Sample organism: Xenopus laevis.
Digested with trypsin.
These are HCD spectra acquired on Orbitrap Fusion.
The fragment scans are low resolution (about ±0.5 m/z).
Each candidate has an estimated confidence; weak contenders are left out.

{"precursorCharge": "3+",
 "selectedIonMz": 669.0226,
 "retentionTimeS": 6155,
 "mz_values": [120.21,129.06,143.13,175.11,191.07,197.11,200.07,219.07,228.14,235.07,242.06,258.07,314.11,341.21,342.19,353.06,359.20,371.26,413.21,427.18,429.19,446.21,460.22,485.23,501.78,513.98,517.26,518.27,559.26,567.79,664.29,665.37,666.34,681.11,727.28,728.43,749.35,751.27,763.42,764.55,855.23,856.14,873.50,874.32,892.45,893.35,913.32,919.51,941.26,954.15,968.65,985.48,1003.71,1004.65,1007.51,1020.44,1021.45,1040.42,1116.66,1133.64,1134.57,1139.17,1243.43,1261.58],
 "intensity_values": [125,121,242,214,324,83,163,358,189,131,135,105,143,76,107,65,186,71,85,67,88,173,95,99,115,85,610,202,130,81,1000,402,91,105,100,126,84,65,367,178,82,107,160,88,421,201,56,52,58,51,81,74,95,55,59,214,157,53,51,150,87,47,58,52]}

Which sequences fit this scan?
SMININAQLQEVFGTAIR
Est. probability: 99%

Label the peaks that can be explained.
175.11  y1
191.07  a2
219.07  b2
314.11  b3-H2O
341.21  y3-H2O
342.19  y3-NH3
359.20  y3
429.19  b4-NH3
446.21  b4
460.22  y4
501.78  y9-H2O(2+)
517.26  y5
518.27  y5 isotope
559.26  b5
567.79  y10(2+)
664.29  y6
665.37  y6 isotope
727.28  b7-NH3
763.42  y7
764.55  y7 isotope
892.45  y8
893.35  y8 isotope
985.48  b9
1020.44  y9
1021.45  y9 isotope
1116.66  y10-NH3
1133.64  y10
1134.57  y10 isotope
1261.58  y11